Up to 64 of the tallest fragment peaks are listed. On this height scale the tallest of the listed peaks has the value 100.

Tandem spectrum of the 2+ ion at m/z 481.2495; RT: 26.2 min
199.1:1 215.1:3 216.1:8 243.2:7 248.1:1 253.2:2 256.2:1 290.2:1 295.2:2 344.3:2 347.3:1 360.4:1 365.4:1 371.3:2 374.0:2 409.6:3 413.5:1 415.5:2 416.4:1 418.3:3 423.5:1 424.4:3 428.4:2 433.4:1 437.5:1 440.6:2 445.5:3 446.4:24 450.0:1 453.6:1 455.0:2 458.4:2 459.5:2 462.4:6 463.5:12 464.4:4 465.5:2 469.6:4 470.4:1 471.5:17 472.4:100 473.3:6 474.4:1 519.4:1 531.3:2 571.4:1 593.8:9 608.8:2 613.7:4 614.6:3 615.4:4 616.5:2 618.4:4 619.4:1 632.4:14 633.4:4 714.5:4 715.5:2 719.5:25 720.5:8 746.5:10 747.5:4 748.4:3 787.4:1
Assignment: LETSLQDR
Chance of being right: 99%
Lower-ranked matches: none found
Modified residues: none; Precursor error: -3.3 ppm; Protein match: Erythrocyte membrane protein band 4.1 like 1 (Epb41l1, E9PV14); Residues: 1065-1072; Precursor neutral mass: 960.484 Da; Order taken from the database: L1-E2, S4-L5, Q6-R8
What each peak is:
* 215.1 = a2
* 243.2 = b2
* 418.3 = y3
* 472.4 = prec-H2O²⁺
* 618.4 = y5
* 619.4 = y5 isotope
* 719.5 = y6
* 720.5 = y6 isotope

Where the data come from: Species sampled: Mus musculus. Conditions of this sample: run type: fraction series; material: brain; extract: whole proteome, in-gel tryptic digest; fraction: 3. The protease used was trypsin. These are CID spectra acquired on LTQ Orbitrap. Fragment m/z values are accurate only to about 0.5.